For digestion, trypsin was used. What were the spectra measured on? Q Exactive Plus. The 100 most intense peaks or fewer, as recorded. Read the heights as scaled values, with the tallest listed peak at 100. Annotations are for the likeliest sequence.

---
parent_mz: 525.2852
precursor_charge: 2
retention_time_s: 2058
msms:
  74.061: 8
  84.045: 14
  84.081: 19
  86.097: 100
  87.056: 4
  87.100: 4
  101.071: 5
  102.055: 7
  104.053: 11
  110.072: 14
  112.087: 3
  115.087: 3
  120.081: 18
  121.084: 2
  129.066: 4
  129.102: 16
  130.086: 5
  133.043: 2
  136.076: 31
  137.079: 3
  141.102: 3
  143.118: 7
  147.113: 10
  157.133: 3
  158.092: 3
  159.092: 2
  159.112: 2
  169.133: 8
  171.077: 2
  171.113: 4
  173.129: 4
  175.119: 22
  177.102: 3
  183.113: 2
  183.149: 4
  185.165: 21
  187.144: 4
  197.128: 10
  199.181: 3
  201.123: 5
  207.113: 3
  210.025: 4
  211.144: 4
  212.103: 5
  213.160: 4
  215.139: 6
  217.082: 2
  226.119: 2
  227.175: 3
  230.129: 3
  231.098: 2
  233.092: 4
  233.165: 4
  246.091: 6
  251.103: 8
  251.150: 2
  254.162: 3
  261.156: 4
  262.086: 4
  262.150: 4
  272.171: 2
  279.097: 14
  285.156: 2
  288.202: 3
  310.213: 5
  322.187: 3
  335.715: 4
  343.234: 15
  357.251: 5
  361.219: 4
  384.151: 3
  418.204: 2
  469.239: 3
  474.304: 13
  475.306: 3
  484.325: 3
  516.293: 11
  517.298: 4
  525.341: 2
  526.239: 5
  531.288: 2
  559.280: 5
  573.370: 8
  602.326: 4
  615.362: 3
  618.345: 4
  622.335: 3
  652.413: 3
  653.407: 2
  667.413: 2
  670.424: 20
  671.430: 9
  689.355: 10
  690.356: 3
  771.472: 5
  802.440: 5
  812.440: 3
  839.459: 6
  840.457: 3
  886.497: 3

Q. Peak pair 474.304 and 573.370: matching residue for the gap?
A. gap=99.066; residue=valine (V); residue mass=99.068

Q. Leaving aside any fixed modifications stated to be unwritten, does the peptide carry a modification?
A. None to report.

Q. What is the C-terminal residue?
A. Arginine, symbol R.

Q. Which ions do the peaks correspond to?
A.
mz,ion
175.119,y(1) +R
262.150,y(2) +S
361.219,y(3) +V
474.304,y(4) +L
573.370,y(5) +V
670.424,y(6) +P
335.715,y(6)^2
771.472,y(7) +T
886.497,y(8) +D
279.097,b(2) +YD
689.355,b(6)
158.092,y(1)-NH3
652.413,y(6)-H2O
251.103,a(2)
310.213,internal-PVL
74.061,imm. T
86.097,imm. L/I
112.087,imm. R-NH3
136.076,imm. Y
87.100,imm. L/I+i
137.079,imm. Y+i
475.306,y(4)+i
671.430,y(6)+i
690.356,b(6)+i

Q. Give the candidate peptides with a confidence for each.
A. YDTPVLVSR, almost certain, 99%

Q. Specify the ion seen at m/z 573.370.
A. What appears at m/z 573.370 is y(5), namely the last 5 residues (VLVSR), charge 1+.

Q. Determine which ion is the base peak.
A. m/z 86.097 is labelled imm. L/I, which refers to the immonium ion of leucine or isoleucine.

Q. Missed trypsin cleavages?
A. No missed sites.

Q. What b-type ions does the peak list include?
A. b2 and b6.